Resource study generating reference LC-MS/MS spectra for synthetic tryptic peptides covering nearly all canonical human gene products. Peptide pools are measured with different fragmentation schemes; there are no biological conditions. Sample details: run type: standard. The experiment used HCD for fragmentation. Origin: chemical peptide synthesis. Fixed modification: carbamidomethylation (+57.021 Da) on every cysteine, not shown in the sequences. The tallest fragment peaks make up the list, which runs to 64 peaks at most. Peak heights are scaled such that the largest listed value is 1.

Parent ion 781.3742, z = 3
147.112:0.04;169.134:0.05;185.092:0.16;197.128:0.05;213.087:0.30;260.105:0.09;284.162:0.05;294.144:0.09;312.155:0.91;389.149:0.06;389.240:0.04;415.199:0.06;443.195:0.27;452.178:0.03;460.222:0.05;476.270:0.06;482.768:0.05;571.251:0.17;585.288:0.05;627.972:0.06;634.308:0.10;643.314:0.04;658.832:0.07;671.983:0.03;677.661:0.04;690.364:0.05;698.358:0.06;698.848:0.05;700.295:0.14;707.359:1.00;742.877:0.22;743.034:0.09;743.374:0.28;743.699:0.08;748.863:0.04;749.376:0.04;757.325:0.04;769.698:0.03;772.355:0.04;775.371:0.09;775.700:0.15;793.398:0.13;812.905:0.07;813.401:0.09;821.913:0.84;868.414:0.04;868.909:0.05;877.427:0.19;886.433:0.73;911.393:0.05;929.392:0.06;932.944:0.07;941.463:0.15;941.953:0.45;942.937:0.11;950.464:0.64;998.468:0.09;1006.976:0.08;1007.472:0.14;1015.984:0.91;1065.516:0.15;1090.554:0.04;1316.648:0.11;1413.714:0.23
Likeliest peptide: DPVMQEGTAPPEFSRSHSLEK (confidence 99%)
Error: -0.0 ppm
Explained intensity: 90%
Backbone bonds with an ion: 14 of 20
Measured neutral mass: 2341.101 Da
Order not fixed by the main ion series: P11-E12, F13-H17, L19-E20
Identified fragments:
y1 147.112
int PV-CO 169.134
a2 185.092
int PV 197.128
b2 213.087
int MQ 260.105
a3 284.162
b3-H2O 294.144
b3 312.155
int MQE 389.149
y3 389.240
a4 415.199
b4 443.195
y4 476.270
b5 571.251
y11++ 658.832
y18+++ 677.661
y12-H2O++ 698.358
y12-NH3++ 698.848
b6 700.295
y12++ 707.359
y13++ 742.877
y20+++ 743.034
y13++ iso1 743.374
b7 757.325
p-H2O+++ 775.371
p-NH3+++ 775.700
y14++ 793.398
y15-H2O++ 812.905
y15-NH3++ 813.401
y15++ 821.913
y16-H2O++ 877.427
y16++ 886.433
b9-H2O 911.393
y17-H2O++ 941.463
y17-NH3++ 941.953
y17++ 950.464
y18-H2O++ 1006.976
y18-NH3++ 1007.472
y18++ 1015.984
y19++ 1065.516
y9 1090.554
y11 1316.648
y12 1413.714